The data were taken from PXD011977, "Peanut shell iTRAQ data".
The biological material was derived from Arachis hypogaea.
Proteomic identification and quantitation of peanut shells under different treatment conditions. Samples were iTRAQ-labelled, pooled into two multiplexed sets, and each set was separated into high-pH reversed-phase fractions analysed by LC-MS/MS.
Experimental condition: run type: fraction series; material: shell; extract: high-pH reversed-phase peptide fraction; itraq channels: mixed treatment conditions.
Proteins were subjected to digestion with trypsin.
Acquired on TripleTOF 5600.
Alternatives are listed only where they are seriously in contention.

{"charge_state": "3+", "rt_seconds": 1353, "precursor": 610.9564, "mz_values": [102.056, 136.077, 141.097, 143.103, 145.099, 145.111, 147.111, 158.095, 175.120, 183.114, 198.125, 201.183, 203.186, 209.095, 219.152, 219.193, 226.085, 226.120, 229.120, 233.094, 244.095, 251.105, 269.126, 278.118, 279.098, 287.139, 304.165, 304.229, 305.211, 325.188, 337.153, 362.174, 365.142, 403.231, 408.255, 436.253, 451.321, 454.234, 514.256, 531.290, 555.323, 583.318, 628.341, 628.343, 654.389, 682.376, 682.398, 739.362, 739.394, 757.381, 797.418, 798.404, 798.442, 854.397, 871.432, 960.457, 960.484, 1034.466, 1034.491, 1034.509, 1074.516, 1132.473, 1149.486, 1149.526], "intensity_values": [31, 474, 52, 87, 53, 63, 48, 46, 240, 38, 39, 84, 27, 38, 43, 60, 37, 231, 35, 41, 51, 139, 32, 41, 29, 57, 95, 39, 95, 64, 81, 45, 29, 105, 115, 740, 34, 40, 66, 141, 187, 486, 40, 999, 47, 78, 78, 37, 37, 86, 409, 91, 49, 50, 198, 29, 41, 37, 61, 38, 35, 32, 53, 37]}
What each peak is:
102.056 → immonium E
136.077 → immonium Y
158.095 → y1-NH3
175.120 → y1
198.125 → int(PQ-CO)
226.085 → int(NE-H2O)
226.120 → int(PQ)
229.120 → int(VE)
244.095 → int(NE)
251.105 → int(DY-CO)
279.098 → int(DY)
287.139 → y2-NH3
304.165 → y2
305.211 → intact tag
325.188 → int(PQV)
362.174 → int(FVD)
403.231 → y3
408.255 → a1
436.253 → b1
454.234 → int(EPQV)
514.256 → y4-NH3
531.290 → y4
555.323 → a2
583.318 → b2
628.341 → y5
654.389 → a3
682.398 → b3
739.362 → y6-H2O
757.381 → y6
797.418 → b4
854.397 → y7-NH3
871.432 → y7
960.484 → b5
1034.491 → y8
1074.516 → b6
1132.473 → y9-NH3
1149.526 → y9
What it could be: {"(+304.21)-MFVDYNEPQVER": 0.99}
Modifications: an iTRAQ 8-plex tag on the N-terminus
Theoretical neutral mass: 1829.8925 Da
Explained intensity: 67%
Bond coverage: 11 of 11
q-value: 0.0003
Species: Arachis hypogaea
Residues the ladder does not order: none